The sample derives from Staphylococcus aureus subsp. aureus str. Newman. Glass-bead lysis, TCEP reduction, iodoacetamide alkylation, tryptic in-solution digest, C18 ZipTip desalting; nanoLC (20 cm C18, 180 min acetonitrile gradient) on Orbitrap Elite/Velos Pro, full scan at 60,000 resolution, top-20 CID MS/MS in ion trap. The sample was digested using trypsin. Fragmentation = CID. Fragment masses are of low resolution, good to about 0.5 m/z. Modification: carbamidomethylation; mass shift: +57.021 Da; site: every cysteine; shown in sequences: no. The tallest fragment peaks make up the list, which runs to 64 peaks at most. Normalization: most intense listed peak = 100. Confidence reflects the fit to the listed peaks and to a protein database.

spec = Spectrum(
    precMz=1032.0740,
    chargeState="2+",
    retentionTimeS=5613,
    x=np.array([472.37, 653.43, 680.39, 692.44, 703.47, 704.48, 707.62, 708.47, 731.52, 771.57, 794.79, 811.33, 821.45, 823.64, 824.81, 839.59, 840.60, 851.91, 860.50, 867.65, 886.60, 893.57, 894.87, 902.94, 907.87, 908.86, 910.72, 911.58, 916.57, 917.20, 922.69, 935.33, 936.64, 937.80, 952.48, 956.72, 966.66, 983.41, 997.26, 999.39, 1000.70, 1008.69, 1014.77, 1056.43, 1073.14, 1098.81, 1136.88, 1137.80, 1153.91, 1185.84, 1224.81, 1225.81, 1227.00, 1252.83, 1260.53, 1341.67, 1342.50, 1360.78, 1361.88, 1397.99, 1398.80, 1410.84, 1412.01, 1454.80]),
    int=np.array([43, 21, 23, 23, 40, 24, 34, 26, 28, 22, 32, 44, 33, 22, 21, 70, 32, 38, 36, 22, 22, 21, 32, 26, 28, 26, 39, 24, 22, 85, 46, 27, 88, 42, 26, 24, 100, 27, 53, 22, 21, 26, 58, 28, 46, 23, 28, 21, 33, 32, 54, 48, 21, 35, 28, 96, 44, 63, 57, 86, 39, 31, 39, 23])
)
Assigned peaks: 703.47 y6, 839.59 y7 +K[Label:13C(6)15N(2)], 1153.91 y10 +QGE, 1252.83 y11 +V, 1410.84 y13 +SA, 653.43 b7, 811.33 b9 +SA, 910.72 b10 +V, 1224.81 b13 +QGE, 1360.78 b14 +K[Label:13C(6)15N(2)], 1008.69 y9-17, 893.57 b10-17, 840.60 y7 13C, 911.58 b10 13C, 1225.81 b13 13C, 1361.88 b14 13C
Peptide call: IVANAAISAVQGEK[Label:13C(6)15N(2)]PQFVVN (prob. 55%)